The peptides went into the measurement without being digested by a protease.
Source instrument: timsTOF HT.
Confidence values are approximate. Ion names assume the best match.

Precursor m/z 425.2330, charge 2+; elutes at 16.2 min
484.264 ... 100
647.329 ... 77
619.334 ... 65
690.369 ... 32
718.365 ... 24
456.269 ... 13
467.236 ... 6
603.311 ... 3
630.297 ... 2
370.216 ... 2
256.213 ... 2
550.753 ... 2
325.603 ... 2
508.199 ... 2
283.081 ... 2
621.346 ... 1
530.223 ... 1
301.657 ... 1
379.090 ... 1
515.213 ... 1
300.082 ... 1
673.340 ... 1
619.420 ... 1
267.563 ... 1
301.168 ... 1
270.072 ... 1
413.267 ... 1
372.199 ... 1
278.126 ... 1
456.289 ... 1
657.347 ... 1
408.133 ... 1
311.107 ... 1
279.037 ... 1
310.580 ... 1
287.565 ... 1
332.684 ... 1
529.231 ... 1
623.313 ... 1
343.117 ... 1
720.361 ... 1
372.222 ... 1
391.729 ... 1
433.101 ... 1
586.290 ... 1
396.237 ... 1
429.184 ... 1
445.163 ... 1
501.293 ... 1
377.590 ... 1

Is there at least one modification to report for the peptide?
No, nothing to report.

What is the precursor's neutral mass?
That works out to 848.451 Da: (m/z − 1.00728) × 2.

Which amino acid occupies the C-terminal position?
L/I, leucine or isoleucine.

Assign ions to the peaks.
| m/z | ion |
|---|---|
| 370.216 | b4 |
| 456.269 | a5 |
| 467.236 | b5-NH3 |
| 484.264 | b5 |
| 619.334 | a6 |
| 630.297 | b6-NH3 |
| 647.329 | b6 |
| 690.369 | a7 |
| 718.365 | b7 |

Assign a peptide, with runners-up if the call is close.
RGVGNYAL [high]

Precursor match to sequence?
The calculated m/z is 425.2325, so the error is +1.2 ppm.

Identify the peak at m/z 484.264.
m/z: 484.264 | Ion: b5 | Description: the first 5 residues (RGVGN), charge 1+

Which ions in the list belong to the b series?
b4, b5, b6 and b7.

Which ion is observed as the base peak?
The m/z 484.264 peak is b5, meaning the first 5 residues (RGVGN), charge 1+.